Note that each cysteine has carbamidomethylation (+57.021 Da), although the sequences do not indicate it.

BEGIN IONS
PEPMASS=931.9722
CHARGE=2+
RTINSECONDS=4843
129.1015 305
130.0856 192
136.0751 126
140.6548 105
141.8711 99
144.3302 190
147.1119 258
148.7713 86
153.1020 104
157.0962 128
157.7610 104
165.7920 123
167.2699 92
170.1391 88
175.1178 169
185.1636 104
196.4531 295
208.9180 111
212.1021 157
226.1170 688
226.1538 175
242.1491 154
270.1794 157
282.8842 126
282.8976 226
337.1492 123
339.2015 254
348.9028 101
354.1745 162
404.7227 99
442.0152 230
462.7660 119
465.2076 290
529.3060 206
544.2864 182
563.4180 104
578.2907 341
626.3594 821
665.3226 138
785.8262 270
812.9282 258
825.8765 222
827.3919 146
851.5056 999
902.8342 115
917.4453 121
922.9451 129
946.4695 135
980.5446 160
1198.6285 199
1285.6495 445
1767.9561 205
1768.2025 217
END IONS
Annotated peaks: 175.12 y_1, 212.10 a_2, 337.15 b_3, 339.20 internal-PQL, 354.17 internal-QPQ, 465.21 b_4, 529.31 y_5, 578.29 b_5, 626.36 y_6, 665.32 b_6, 851.51 y_8, 980.54 y_9, 1198.63 y_11, 1285.65 y_12
ID: (pyro)-QQPQLSSMEPKPPAVSR (high)
Modified residues: cyclisation to pyroglutamate on the N-terminus; Formula: C80H131N23O26S; Monoisotopic mass: 1861.9356 Da; Backbone bonds with an ion: 9 of 16; Taxon: Sparus aurata; Measured neutral mass: 1861.930 Da

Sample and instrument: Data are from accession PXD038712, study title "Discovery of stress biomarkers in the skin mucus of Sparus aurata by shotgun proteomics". Species of origin: Sparus aurata. Proteins were digested with trypsin. Acquisition was done on Q Exactive.